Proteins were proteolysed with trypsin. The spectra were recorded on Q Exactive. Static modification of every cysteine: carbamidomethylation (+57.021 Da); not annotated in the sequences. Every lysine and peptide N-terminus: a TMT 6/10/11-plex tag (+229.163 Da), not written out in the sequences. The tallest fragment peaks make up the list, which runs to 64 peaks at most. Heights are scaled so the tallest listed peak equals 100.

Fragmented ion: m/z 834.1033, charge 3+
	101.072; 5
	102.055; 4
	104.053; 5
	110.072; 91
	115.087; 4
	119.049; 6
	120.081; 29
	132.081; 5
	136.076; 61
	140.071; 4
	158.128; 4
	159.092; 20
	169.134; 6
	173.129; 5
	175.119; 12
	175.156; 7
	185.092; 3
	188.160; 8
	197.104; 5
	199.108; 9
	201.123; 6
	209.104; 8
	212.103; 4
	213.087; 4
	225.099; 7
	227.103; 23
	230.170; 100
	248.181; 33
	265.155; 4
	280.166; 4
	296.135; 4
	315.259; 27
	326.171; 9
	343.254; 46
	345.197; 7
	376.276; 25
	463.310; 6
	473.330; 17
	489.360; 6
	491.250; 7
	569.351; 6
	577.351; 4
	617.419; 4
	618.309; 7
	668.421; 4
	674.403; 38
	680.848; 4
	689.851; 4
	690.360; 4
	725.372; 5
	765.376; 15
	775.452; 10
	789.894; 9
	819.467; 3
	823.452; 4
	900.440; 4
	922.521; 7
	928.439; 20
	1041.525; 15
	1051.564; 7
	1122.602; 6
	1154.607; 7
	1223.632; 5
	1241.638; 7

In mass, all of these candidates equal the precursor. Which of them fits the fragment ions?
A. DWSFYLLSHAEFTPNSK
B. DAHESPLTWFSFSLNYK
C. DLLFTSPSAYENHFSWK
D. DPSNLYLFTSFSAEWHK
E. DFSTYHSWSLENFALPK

DWSFYLLSHAEFTPNSK, labeled A.

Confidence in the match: confident
Peaks accounted for: 376.276 y1 | 463.310 y2 | 577.351 y3 | 674.403 y4 | 775.452 y5 | 922.521 y6 | 1051.564 y7 | 1122.602 y8 | 345.197 b1 | 618.309 b3 | 765.376 b4 | 928.439 b5 | 1041.525 b6 | 1154.607 b7 | 1241.638 b8 | 689.851 b9(2+) | 725.372 b10(2+) | 789.894 b11(2+) | 1223.632 b8-H2O | 680.848 b9-H2O(2+) | 900.440 a5 | 173.129 internal-LS-CO | 197.104 internal-SH-CO | 199.108 internal-TP | 201.123 internal-LS | 209.104 internal-HA | 212.103 internal-PN | 225.099 internal-SH | 296.135 internal-SHA | 102.055 immonium E | 110.072 immonium H | 120.081 immonium F | 136.076 immonium Y | 159.092 immonium W | 230.170 cleaved tag